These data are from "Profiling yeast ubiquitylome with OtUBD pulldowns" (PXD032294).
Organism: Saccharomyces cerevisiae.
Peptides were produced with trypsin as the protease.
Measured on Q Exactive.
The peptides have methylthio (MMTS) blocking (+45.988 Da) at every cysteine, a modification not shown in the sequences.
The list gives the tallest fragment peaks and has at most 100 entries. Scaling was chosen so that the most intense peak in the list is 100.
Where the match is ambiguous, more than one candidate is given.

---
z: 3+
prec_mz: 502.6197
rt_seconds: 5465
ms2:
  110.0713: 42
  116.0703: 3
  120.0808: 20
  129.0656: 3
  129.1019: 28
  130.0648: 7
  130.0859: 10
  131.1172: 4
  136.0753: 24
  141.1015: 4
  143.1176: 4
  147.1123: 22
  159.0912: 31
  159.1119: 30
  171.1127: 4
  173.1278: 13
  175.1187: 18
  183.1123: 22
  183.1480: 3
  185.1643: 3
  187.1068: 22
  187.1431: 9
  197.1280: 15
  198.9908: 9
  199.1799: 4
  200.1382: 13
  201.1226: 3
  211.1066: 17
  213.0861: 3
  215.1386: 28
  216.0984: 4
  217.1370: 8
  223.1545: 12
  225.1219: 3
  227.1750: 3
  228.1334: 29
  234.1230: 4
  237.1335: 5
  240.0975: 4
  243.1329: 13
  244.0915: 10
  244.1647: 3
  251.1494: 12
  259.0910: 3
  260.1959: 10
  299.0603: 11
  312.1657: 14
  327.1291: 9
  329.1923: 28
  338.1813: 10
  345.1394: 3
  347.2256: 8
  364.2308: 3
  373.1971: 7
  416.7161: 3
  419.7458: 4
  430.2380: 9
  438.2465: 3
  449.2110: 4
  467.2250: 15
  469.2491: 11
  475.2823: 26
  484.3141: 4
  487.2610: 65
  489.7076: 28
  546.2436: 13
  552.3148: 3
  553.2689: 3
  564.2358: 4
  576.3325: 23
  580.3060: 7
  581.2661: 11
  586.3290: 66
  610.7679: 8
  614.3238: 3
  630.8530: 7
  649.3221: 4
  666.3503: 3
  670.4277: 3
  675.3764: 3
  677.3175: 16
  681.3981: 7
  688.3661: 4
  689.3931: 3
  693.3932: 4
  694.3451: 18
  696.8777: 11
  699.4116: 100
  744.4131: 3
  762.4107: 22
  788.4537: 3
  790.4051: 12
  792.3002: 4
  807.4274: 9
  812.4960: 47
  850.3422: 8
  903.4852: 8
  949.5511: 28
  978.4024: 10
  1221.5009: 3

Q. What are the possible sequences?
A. LNETVHILVGTPGR
Match probability: 99%

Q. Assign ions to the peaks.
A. 175.1187 is y(1), 329.1923 is y(3), 430.2380 is y(4), 487.2610 is y(5), 586.3290 is y(6), 699.4116 is y(7), 812.4960 is y(8), 949.5511 is y(9), 475.2823 is y(9) 2+, 696.8777 is y(13) 2+, 228.1334 is b(2), 694.3451 is b(6), 807.4274 is b(7), 312.1657 is y(3)-NH3, 469.2491 is y(5)-H2O, 681.3981 is y(7)-H2O, 630.8530 is y(12)-H2O 2+, 688.3661 is y(13)-NH3 2+, 211.1066 is b(2)-NH3, 677.3175 is b(6)-NH3, 790.4051 is b(7)-NH3, 903.4852 is b(8)-NH3, 200.1382 is a(2), 666.3503 is a(6), 173.1278 is int. TV-CO, 183.1123 is int. TV-H2O, 199.1799 is int. IL-CO, 201.1226 is int. TV, 216.0984 is int. NE-CO, 223.1545 is int. HI-CO, 227.1750 is int. IL, 237.1335 is int. VH, 244.0915 is int. NE, 251.1494 is int. HI, 327.1291 is int. NET-H2O, 338.1813 is int. TVH, 345.1394 is int. NET, 364.2308 is int. HIL, 467.2250 is int. ETVH, 110.0713 is imm. H